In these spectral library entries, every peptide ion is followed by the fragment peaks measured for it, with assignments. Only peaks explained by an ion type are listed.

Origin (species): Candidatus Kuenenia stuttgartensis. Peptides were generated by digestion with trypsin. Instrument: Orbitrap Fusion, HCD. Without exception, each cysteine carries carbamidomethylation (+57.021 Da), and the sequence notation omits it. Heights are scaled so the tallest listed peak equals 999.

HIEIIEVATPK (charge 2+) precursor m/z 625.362
129.103 <160> = y1-H2O; 130.087 <45> = y1-NH3; 147.114 <143> = y1; 215.140 <38> = internal IE-CO; 223.157 <999> = a2;
226.156 <129> = y2-H2O; 243.135 <88> = internal IE; 244.167 <778> = y2; 251.152 <641> = b2; 345.215 <154> = y3;
356.220 <65> = internal IEI; 362.184 <208> = b3-H2O; 380.195 <152> = b3; 398.242 <77> = y4-H2O; 416.252 <54> = y4;
417.741 <32> = b7^2; 465.284 <51> = a4; 485.263 <83> = internal EIIE; 493.279 <188> = b4; 497.311 <27> = y5-H2O;
515.321 <81> = y5; 606.364 <126> = b5; 616.359 <152> = prec-H2O^2; 644.365 <80> = y6; 735.408 <300> = b6;
757.450 <106> = y7; 834.477 <199> = b7; 852.526 <33> = y8-H2O; 870.534 <152> = y8; 905.514 <190> = b8;
981.567 <190> = y9-H2O; 988.551 <74> = b9-H2O; 999.577 <797> = y9; 1006.562 <112> = b9; 1094.650 <48> = y10-H2O;
1112.662 <249> = y10
Estimated confidence: 99%

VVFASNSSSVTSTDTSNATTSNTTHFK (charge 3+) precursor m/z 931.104
120.082 <425> = immonium F; 171.150 <999> = a2; 191.119 <179> = internal FA-CO; 199.145 <912> = b2; 202.083 <87> = internal SN;
219.114 <239> = internal FA; 219.151 <69> = internal VF-CO; 247.145 <77> = internal VF; 289.116 <56> = internal SNS; 294.183 <141> = y2;
306.146 <104> = internal FAS; 318.183 <96> = internal VFA; 346.214 <456> = b3; 389.257 <68> = a4; 417.252 <119> = b4;
431.242 <178> = y3; 532.291 <131> = y4; 633.339 <100> = y5; 747.382 <142> = y6; 834.415 <313> = y7;
856.895 <94> = y16^2; 898.412 <55> = y17-H2O^2; 898.907 <82> = y17-NH3^2; 907.418 <255> = y17^2; 935.464 <386> = y8;
956.953 <106> = y18^2; 1000.470 <123> = y19^2; 1036.512 <561> = y9; 1043.986 <157> = y20^2; 1087.501 <136> = y21^2;
1107.549 <296> = y10; 1144.524 <65> = y22^2; 1145.020 <154> = y22^2 iso1; 1179.033 <60> = y23-H2O^2; 1179.530 <108> = y23-NH3^2;
1188.040 <148> = y23^2; 1188.537 <363> = y23^2 iso1; 1215.047 <67> = y24-NH3^2; 1221.592 <217> = y11; 1223.557 <106> = y24^2;
1224.056 <219> = y24^2 iso1; 1288.583 <88> = y25-NH3^2; 1291.601 <53> = y12-NH3; 1297.093 <137> = y25^2; 1297.589 <250> = y25^2 iso1;
1308.625 <219> = y12; 1409.673 <186> = y13; 1524.702 <142> = y14; 1625.747 <134> = y15; 1712.781 <147> = y16;
1813.829 <156> = y17
Estimated confidence: 99%